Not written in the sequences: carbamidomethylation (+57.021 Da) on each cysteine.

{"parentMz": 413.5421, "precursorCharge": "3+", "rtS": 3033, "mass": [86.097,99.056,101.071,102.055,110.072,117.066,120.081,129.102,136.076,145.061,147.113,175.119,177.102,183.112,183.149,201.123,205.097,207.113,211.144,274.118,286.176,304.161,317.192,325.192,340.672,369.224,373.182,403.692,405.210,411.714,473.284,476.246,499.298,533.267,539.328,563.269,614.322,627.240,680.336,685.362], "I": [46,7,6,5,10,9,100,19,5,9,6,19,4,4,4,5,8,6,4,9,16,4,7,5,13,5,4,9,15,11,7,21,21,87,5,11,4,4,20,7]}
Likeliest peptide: LDSTHADPQVR - 0.98
Modifications: none | Chemical formula: C51H83N17O19 | Monoisotopic mass: 1237.6051 Da | Error: -0.5 ppm | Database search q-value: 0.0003 | Order not fixed by the main ion series: D2-T4, P8-V10
Peak identities: 175.119 is y1, 499.298 is y4, 614.322 is y5, 685.362 is y6, 411.714 is y7(2+), 563.269 is y10(2+), 201.123 is a2, 86.097 is imm L/I, 101.071 is imm Q, 110.072 is imm H

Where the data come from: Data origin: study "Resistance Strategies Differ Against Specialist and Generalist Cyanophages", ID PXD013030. Experimental condition: organism: Synechococcus; treatment: cyanophage infection. The proteins underwent trypsin digestion. MS/MS on Q Exactive, fragmentation by HCD.